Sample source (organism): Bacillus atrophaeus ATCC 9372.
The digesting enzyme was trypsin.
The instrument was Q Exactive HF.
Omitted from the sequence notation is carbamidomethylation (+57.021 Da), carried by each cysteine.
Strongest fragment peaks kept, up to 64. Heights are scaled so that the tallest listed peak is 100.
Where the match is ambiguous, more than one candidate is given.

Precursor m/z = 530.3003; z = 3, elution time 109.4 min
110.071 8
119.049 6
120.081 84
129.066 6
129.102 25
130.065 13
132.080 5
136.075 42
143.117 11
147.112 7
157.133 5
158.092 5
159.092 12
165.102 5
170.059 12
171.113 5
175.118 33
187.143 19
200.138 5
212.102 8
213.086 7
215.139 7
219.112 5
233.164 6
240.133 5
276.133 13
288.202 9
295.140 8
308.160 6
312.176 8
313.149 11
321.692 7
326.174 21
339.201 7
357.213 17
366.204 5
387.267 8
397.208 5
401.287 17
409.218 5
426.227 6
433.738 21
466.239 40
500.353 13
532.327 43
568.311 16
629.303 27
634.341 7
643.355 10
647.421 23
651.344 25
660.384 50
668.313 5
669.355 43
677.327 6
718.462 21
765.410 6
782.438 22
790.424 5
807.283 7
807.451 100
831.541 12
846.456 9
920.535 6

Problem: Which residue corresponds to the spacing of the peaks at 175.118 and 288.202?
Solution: A difference of 113.084 is observed; it matches leucine or isoleucine (L/I), residue mass 113.084.

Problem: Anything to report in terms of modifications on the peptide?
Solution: No modification to report.

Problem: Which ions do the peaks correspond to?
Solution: y1 175.118; y2 288.202; y3 401.287; y4 532.327; y5 660.384; y6 807.451; y7 920.535; b3 357.213; b5 568.311; b6 669.355; b7 782.438; b11++ 651.344; y1-NH3 158.092; y5-NH3 643.355; y6-NH3 790.424; b2-H2O 240.133; b3-H2O 339.201; b6-H2O++ 326.174; b7-NH3 765.410; internal-TL-CO 187.143; internal-PN 212.102; internal-TL 215.139; internal-FQ 276.133; internal-PNT-H2O 295.140; internal-PNT 313.149; Imm-F 120.081

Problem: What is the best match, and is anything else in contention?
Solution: KEVPNTLFQMLLR, probability 0.99

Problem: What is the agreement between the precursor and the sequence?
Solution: The calculated value is m/z 530.3008, and the resulting error is -1.0 ppm.

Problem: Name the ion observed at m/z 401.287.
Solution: m/z 401.287 corresponds to y3, i.e. the last 3 residues (LLR), charge 1+.